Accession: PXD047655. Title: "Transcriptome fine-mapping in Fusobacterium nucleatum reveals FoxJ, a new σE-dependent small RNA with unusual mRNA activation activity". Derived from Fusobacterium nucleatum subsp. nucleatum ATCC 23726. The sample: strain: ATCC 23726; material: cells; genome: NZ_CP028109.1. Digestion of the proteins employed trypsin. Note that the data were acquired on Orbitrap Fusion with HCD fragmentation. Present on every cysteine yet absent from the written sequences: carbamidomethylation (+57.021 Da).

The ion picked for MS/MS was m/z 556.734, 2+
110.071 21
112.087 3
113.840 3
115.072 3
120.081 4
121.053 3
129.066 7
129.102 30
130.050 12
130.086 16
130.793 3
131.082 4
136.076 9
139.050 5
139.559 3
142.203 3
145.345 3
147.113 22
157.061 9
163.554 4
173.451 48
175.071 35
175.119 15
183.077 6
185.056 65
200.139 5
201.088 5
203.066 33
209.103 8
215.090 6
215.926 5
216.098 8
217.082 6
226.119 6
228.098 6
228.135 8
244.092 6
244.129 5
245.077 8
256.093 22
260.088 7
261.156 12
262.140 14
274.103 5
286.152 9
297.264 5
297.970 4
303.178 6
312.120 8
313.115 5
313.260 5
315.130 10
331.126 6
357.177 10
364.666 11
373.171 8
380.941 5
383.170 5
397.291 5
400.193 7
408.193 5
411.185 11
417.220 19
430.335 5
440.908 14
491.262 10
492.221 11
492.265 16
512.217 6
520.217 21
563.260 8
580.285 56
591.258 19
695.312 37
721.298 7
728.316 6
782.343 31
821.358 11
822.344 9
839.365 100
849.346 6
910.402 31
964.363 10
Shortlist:
#1 DSAGSDYNQR | 0.99
Monoisotopic mass: 1111.4530 Da
Matched intensity: 52%
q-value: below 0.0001
Protein match: Nickel transporter (HMPREF0397_1681, D5REP6)
Measured neutral mass: 1111.453 Da
Order taken from the database: D1-S2
Fragment annotation: immonium R-NH3 at 112.087, AG internal at 129.066, immonium Y at 136.076, a2 at 175.071, y1 at 175.119, b2-H2O at 185.056, b2 at 203.066, SAG internal at 216.098, b3-H2O at 256.093, GSD internal at 260.088, b3 at 274.103, y2-NH3 at 286.152, y2 at 303.178, b4-H2O at 313.115, b4 at 331.126, y3-NH3 at 400.193, y7-H2O^2+ at 411.185, y3 at 417.220, y4-NH3 at 563.260, y4 at 580.285, y5 at 695.312, y6 at 782.343, y7-H2O at 821.358, y7-NH3 at 822.344, y7 at 839.365, y8 at 910.402